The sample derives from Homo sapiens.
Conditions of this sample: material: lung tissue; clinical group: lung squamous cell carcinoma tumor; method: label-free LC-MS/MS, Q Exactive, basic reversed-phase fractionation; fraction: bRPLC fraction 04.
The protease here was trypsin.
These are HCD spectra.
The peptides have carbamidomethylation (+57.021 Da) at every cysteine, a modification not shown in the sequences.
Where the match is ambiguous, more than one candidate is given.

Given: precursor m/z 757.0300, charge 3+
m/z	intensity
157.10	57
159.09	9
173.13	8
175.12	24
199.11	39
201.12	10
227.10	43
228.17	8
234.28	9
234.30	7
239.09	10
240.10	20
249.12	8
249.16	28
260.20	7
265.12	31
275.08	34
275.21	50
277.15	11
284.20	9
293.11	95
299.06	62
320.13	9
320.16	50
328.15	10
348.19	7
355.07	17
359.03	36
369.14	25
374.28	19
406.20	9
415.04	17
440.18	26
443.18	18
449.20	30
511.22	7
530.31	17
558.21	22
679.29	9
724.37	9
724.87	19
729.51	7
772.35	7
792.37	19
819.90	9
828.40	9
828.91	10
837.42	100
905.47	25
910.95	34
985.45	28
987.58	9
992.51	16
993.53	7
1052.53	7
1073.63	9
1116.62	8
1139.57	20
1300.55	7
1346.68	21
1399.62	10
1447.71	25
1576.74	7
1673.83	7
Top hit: [Carbamyl]-IYEFPETDDEEENKLVKK
Reliability: 90%
Mods: carbamylation on the N-terminus | Chemical formula: C100H153N23O37 | Matched intensity: 38% | Measured neutral mass: 2268.068 Da | Residues whose order the peaks leave open: N13-L15
Matched peaks: y2 +KK = 275.21, y3 +V = 374.28, y6 +NKL = 729.51, y8 +EE = 987.58, y9 +E = 1116.62, y11 +DD = 1346.68, y12 +T = 1447.71, y12^2+ = 724.37, y13 +E = 1576.74, y14 +P = 1673.83, y14^2+ = 837.42, y15^2+ +F = 910.95, b1 +[Carbamyl]-I = 157.10, b2 +Y = 320.16, b3 +E = 449.20, y14-H2O^2+ = 828.40, y14-NH3^2+ = 828.91, internal-PET = 328.15, internal-PETD = 443.18, internal-PETDD = 558.21